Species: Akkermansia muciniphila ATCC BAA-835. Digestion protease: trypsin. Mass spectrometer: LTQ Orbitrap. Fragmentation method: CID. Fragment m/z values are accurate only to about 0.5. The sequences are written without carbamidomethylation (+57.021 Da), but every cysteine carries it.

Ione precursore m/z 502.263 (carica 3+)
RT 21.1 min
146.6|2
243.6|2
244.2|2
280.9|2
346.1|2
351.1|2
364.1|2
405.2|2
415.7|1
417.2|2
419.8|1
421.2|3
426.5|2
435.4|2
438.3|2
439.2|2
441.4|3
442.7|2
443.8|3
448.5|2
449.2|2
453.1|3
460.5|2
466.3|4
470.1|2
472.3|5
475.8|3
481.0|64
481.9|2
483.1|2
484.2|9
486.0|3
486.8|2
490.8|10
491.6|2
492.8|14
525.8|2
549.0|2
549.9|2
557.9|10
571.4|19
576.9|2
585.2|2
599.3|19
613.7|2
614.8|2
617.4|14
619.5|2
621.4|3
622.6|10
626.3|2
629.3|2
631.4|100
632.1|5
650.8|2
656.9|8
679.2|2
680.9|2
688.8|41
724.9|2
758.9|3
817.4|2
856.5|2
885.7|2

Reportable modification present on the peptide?
Yes. Modification list: oxidation on M1.

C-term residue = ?
K = lysine.

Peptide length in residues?
A total of 12 residues.

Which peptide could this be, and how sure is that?
* M(+15.99)TDRPLRPMFPK [secure]

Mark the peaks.
244.2 y2 +PK; 619.5 y5 +PMF; 571.4 y9^2+; 364.1 b3 +M(+15.99)TD; 617.4 b5 +RP; 443.8 b7^2+ +LR; 557.9 b9^2+ +PM; 631.4 b10^2+ +F; 599.3 b5-H2O; 622.6 b10-H2O^2+; 484.2 y8-H2O^2+ or b8-NH3^2+

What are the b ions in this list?
b3, b5, b7, b9 and b10.

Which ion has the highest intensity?
That's b10^2+ at m/z 631.4, in other words the first 10 residues (MTDRPLRPMF), charge 2+.

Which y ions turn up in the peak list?
y2, y5 and y9.